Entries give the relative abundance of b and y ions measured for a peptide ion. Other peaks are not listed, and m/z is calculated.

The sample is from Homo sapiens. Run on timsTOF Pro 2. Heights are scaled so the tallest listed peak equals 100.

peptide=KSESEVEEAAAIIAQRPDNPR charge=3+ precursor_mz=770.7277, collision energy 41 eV
1091.540 / 100 y20++
1048.024 / 62 y19++
495.225 / 58 b9++
679.346 / 58 b13++
386.215 / 52 y3+
825.932 / 52 y15++
875.466 / 48 y16++
661.370 / 46 y12++
983.503 / 45 y18++
696.889 / 41 y13++
441.731 / 39 y7++
989.442 / 34 b9+
1066.575 / 33 y9+
789.362 / 32 b7+
1131.516 / 32 b11+
761.410 / 31 y14++
856.944 / 30 b16++
939.987 / 27 y17++
962.984 / 26 b18++
533.791 / 23 y9++
1250.696 / 21 y11+
345.177 / 20 b3+
598.294 / 18 y5+
477.249 / 15 y8++
660.320 / 15 b6+
561.251 / 4 b5+

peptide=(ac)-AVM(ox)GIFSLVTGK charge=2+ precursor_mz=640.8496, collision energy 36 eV
305.182 / 100 y3+
764.365 / 96 b7+
677.333 / 92 b6+
877.449 / 90 b8+
517.334 / 78 y5+
404.250 / 77 y4+
976.517 / 69 b9+
864.519 / 12 y8+

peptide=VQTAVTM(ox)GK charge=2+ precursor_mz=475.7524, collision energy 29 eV
622.323 / 100 y6+
329.182 / 97 b3+
723.371 / 88 y7+
851.429 / 71 y8+
351.170 / 45 y3+
551.286 / 25 y5+

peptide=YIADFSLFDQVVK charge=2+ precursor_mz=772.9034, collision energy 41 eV
935.520 / 100 y8+
473.308 / 68 y4+
735.404 / 65 y6+
1082.588 / 52 y9+
463.219 / 46 b4+
277.155 / 42 b2+
588.335 / 42 y5+
1268.652 / 42 y11+
246.181 / 41 y2+
1197.615 / 40 y10+
848.488 / 30 y7+
348.192 / 30 b3+
697.319 / 27 b6+
610.287 / 20 b5+
1398.694 / 16 b12+
1299.626 / 9 b11+

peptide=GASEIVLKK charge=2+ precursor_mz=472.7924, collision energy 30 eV
816.519 / 100 y7+
729.487 / 77 y6+
600.444 / 64 y5+
487.360 / 36 y4+
275.208 / 36 y2+
388.292 / 35 y3+
458.225 / 35 b5+
557.293 / 32 b6+
345.140 / 19 b4+
670.377 / 10 b7+

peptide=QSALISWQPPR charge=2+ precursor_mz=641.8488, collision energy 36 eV
786.414 / 100 b7+
770.394 / 98 y6+
400.219 / 94 b4+
513.303 / 86 b5+
883.478 / 80 y7+
369.224 / 77 y3+
1067.600 / 62 y9+
996.562 / 54 y8+
497.283 / 47 y4+
683.362 / 15 y5+

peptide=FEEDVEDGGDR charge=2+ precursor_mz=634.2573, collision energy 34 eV
991.396 / 100 y9+
862.354 / 48 y8+
648.258 / 37 y6+
747.327 / 36 y7+
277.118 / 35 b2+
521.188 / 26 b4+
404.189 / 21 y4+
620.256 / 19 b5+
749.299 / 18 b6+
1120.439 / 17 y10+
519.216 / 16 y5+
406.161 / 13 b3+
864.326 / 12 b7+

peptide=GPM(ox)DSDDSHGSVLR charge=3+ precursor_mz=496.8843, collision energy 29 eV
334.696 / 100 y6++
378.212 / 59 y7++
493.239 / 58 y9++
536.755 / 57 y10++
668.384 / 51 y6+
302.117 / 50 b3+
755.416 / 50 y7+
594.268 / 44 y11++
667.786 / 43 y12++
531.325 / 41 y5+
985.470 / 39 y9+
1187.529 / 36 y11+
870.443 / 31 y8+
1072.502 / 26 y10+
821.262 / 25 b8+
474.303 / 23 y4+
734.230 / 21 b7+

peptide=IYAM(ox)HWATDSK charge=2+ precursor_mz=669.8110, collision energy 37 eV
707.336 / 100 y6+
991.430 / 96 y8+
844.395 / 67 y7+
889.403 / 60 b7+
1062.467 / 44 y9+
818.365 / 42 b6+

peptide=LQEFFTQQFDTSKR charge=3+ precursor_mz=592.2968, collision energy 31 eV
767.370 / 100 y12++
441.227 / 74 y7++
881.448 / 73 y7+
606.321 / 71 y5+
753.389 / 58 y6+
831.400 / 48 y13++
702.849 / 47 y11++
390.246 / 46 y3+
629.315 / 43 y10++
1110.554 / 41 y9+
242.150 / 41 b2+
518.261 / 39 b4+
1257.622 / 35 y10+
491.294 / 33 y4+
665.329 / 33 b5+
1009.506 / 26 y8+
894.436 / 24 b7+

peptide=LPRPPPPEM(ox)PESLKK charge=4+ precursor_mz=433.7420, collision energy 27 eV
351.213 / 100 y6++
367.245 / 88 b3+
537.779 / 81 y9++
475.324 / 66 y4+
442.753 / 65 b8++
464.298 / 65 b4+
848.455 / 63 y7+
604.366 / 57 y5+
977.497 / 48 y8+
701.419 / 37 y6+
884.499 / 33 b8+
388.292 / 28 y3+
275.208 / 19 y2+
729.376 / 9 b13++

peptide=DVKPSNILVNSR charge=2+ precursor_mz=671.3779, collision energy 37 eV
999.558 / 100 y9+
902.505 / 74 y8+
815.473 / 42 y7+
262.151 / 38 y2+
343.198 / 36 b3+
440.250 / 29 b4+
641.325 / 26 b6+
754.409 / 26 b7+
867.493 / 26 b8+
701.430 / 23 y6+
376.194 / 22 y3+
527.282 / 22 b5+
588.346 / 21 y5+
475.262 / 19 y4+
1127.653 / 10 y10+
966.562 / 9 b9+